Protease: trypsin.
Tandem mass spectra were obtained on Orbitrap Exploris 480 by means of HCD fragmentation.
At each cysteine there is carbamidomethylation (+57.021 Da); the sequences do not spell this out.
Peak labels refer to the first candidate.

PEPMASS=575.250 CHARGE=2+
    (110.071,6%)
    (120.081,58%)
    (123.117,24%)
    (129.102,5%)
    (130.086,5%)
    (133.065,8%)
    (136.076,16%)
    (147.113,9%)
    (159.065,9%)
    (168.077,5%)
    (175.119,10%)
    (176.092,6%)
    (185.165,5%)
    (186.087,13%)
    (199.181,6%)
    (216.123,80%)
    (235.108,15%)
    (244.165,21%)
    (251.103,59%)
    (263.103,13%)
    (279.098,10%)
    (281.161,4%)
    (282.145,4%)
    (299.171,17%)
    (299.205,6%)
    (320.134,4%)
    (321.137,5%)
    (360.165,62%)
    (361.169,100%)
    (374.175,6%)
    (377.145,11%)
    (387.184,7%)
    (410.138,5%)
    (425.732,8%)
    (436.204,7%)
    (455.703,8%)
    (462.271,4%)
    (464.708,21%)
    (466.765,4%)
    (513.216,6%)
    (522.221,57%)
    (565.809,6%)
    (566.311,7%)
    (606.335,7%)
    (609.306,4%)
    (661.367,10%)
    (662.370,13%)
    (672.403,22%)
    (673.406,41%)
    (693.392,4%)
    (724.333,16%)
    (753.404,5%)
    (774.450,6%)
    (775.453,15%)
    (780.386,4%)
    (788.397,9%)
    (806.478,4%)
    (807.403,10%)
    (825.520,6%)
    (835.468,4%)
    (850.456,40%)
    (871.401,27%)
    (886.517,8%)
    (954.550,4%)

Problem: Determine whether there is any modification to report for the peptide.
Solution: The answer is yes: oxidation on M5.

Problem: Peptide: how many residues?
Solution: Its length is 9 residues.

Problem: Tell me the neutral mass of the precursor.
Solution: The expression (m/z − 1.00728) × 2 evaluates to 1148.485 Da.

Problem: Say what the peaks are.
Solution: 120.081 immonium F; 129.102 y1-H2O; 130.086 y1-NH3; 136.076 immonium Y; 147.113 y1; 244.165 y2; 251.103 a2; 279.098 b2; 410.138 internal FDM(ox); 436.204 y7 2+; 462.271 y4; 609.306 y5; 724.333 y6; 807.403 y7-CH4SO; 871.401 y7

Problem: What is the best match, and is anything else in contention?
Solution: DYFDM(ox)FAPK, 0.99

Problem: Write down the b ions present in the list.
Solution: b2.

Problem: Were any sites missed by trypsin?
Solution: Zero.

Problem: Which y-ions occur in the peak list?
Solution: y1, y2, y4, y5, y6 and y7.

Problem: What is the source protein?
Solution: Paxillin (PXN, P49023), residues 467 to 475.